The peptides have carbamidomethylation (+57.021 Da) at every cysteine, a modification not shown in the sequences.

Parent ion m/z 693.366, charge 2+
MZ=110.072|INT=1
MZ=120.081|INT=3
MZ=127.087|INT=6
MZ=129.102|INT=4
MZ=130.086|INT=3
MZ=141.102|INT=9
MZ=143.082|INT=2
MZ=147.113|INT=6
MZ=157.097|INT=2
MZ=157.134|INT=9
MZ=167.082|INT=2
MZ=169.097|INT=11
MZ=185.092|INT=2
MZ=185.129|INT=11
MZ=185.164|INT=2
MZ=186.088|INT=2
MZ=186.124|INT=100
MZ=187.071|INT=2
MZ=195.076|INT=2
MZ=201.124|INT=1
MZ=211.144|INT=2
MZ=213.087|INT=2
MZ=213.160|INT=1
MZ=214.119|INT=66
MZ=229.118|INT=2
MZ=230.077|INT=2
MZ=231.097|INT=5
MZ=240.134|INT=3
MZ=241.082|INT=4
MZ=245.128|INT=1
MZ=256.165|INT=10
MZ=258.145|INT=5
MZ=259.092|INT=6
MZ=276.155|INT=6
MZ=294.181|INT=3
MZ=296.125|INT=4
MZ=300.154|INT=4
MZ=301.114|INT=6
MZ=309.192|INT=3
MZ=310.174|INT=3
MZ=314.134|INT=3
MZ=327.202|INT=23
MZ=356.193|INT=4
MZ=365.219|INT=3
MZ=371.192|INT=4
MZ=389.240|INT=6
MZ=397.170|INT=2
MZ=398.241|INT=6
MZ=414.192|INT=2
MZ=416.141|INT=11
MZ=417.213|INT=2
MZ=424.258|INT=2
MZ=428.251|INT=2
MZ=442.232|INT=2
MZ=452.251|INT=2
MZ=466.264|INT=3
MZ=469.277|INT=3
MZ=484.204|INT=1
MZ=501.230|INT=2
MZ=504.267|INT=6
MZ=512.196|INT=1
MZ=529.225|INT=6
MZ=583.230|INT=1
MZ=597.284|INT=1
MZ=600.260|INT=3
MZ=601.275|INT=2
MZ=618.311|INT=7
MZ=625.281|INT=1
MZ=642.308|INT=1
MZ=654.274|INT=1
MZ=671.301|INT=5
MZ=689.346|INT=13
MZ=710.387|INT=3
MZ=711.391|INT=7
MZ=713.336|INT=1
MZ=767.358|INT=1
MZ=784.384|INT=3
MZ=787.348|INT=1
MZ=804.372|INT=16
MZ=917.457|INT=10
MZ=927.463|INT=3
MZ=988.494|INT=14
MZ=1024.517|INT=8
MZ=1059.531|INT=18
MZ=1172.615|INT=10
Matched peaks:
- 147.113: y1 +K
- 276.155: y2 +E
- 389.240: y3 +I
- 504.267: y4 +D
- 618.311: y5 +N
- 689.346: y6 +A
- 804.372: y7 +D
- 917.457: y8 +I
- 988.494: y9 +A
- 1059.531: y10 +A
- 1172.615: y11 +I
- 214.119: b2 +NV
- 327.202: b3 +I
- 398.241: b4 +A
- 469.277: b5 +A
- 129.102: y1-H2O
- 130.086: y1-NH3
- 258.145: y2-H2O
- 787.348: y7-NH3
- 309.192: b3-H2O
- 310.174: b3-NH3
- 452.251: b5-NH3
- 186.124: a2
- 143.082: internal AA
- 157.134: internal IA-CO
- 185.129: internal IA
- 185.164: internal VI-CO
- 186.088: internal AN
- 187.071: internal DA
- 201.124: internal ID-CO
- 213.160: internal VI
- 229.118: internal ID
- 230.077: internal ND
- 256.165: internal IAA
- 300.154: internal AID
- 301.114: internal DAN
- 371.192: internal AAID
- 416.141: internal DAND
Plausible peptides: {"NVIAAIDANDIEK": 0.99}
Modified residues: none
Calculated monoisotopic mass: 1384.7198 Da
Bonds covered: 11 of 12
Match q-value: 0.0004
Source protein: Cyclic GMP-AMP synthase-like receptor (LOC118261912, A0A2H1W736)
Position in protein: 354-366
Order taken from the database: N1-V2

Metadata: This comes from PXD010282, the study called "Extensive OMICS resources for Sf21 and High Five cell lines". The study's record names Spodoptera frugiperda and Trichoplusia ni. Sample conditions: strain: Sf21; material: cells; extract: tryptic peptides, high pH reversed-phase prefractionated; method: MaxQuant Andromeda peak list, HCD FTMS. The peptides come from proteins digested with trypsin. The peak lists were processed by MaxQuant, which moves fragments of known charge to their 1+ m/z.